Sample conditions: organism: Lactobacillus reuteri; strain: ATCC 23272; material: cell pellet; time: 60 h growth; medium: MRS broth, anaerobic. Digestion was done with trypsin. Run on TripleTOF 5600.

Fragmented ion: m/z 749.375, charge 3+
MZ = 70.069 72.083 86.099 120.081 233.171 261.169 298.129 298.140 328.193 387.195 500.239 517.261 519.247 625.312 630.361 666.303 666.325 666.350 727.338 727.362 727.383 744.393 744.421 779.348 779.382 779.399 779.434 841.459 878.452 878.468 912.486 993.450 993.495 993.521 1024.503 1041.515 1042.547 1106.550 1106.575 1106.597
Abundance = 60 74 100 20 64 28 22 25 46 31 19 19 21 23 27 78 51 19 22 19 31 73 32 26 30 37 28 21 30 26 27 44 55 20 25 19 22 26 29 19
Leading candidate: FIANALNPAEVLDVIFNEEK
ID confidence: 0.99
Other contenders: none
Formula: C103H160N24O32; Monoisotopic mass: 2245.1630 Da; Taxon: Limosilactobacillus reuteri; Precursor neutral mass: 2245.103 Da; Residues whose order the peaks leave open: F1-I2, A3-A5, N17-K20
Interpreted peaks: 72.083 (imm. V), 86.099 (imm. L/I), 120.081 (imm. F), 233.171 (a2), 261.169 (b2), 298.140 (internal PAE), 328.193 (internal VLD), 387.195 (y3-H2O), 500.239 (b5-NH3), 517.261 (b5), 519.247 (y4), 625.312 (internal PAEVLD), 630.361 (b6), 666.303 (y5), 727.383 (b7-NH3), 744.393 (b7), 779.399 (y6), 841.459 (b8), 878.468 (y7), 912.486 (b9), 993.495 (y8), 993.521 (y18²⁺), 1024.503 (b10-NH3), 1041.515 (b10), 1106.575 (y9)